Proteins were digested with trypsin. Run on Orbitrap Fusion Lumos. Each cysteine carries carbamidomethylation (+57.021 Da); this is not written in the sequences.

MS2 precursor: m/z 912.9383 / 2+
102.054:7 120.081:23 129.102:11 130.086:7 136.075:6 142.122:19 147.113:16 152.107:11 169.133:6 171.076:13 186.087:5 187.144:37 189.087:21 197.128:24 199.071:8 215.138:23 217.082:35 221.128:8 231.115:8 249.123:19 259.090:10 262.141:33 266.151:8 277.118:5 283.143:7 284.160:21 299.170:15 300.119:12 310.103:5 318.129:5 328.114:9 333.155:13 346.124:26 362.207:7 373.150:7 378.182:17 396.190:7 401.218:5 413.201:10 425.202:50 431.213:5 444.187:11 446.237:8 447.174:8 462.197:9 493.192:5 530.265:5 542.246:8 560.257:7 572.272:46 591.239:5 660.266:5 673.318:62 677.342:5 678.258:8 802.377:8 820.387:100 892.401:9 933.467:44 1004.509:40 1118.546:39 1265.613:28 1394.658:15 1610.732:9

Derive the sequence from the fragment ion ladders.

The precursor appears at m/z 912.9383 with charge 2+; its neutral mass is 1823.862 Da.

Reading the y ions from the C-terminus, with water plus a proton (19.018) as the start:
y1 147.113: +128.095 = K
y2 262.141: +115.028 = D
y3 425.202: +163.061 = Y
y4 572.272: +147.070 = F
y5 673.318: +101.046 = T
y6 820.387: +147.069 = F
y7 933.467: +113.080 = L/I
y8 1004.509: +71.042 = A
y9 1118.546: +114.037 = N
y10 1265.613: +147.067 = F
y11 1394.658: +129.045 = E
y13 1610.732: +216.074 = a gap that may be D + T, or E + S (this step gives no order)
From the final y ion to the whole peptide (MH+): 214.14 = a gap that may be L/I + T (this step gives no order)

b ladder, starting at 1.007 for a proton, read from the N-terminus:
b2 215.138: +214.131 = a gap that may be L/I + T (this step gives no order)
b4 431.213: +216.075 = a gap that may be D + T, or E + S (this step gives no order)
b5 560.257: +129.044 = E
b(n) 892.401: +332.144 = a gap that this step does not resolve

These steps get as far as <214.131><216.075>EFNALFTFYDK, leaving the gaps open. Mass does not tell L from I, so L stands for either.

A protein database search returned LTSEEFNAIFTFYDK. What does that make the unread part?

The gap of 214.131 is LT, calculated 214.132.
The gap of 216.075 is SE, calculated 216.075.
Calculated mass 1823.862 Da; observed 1823.862 Da.

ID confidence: secure, 99%
Matched peaks:
- y1, 147.113
- y2, 262.141
- y3, 425.202
- y4, 572.272
- y5, 673.318
- y6, 820.387
- y7, 933.467
- y8, 1004.509
- y9, 1118.546
- y10, 1265.613
- y11, 1394.658
- y13, 1610.732
- b2, 215.138
- b4, 431.213
- b5, 560.257
- b8, 892.401
- y1-H2O, 129.102
- y1-NH3, 130.086
- y6-H2O, 802.377
- b2-H2O, 197.128
- b3-H2O, 284.160
- b4-H2O, 413.201
- b5-H2O, 542.246
- a2, 187.144
- internal TS-H2O, 171.076
- internal NA, 186.087
- internal TS, 189.087
- internal SE-H2O, 199.071
- internal SE, 217.082
- internal FT-CO, 221.128
- internal FT-H2O, 231.115
- internal FT, 249.123
- internal EE, 259.090
- internal EF, 277.118
- internal NAI, 299.170
- internal TSE-H2O, 300.119
- internal TSE, 318.129
- internal SEE-H2O, 328.114
- internal FNA, 333.155
- internal SEE, 346.124
- internal IFT, 362.207
- internal FTF-H2O, 378.182
- internal FTF, 396.190
- internal FNAI, 446.237
- internal TSEE, 447.174
- internal EFNA, 462.197
- internal SEEF, 493.192
- immonium E, 102.054
- immonium F, 120.081
- immonium Y, 136.075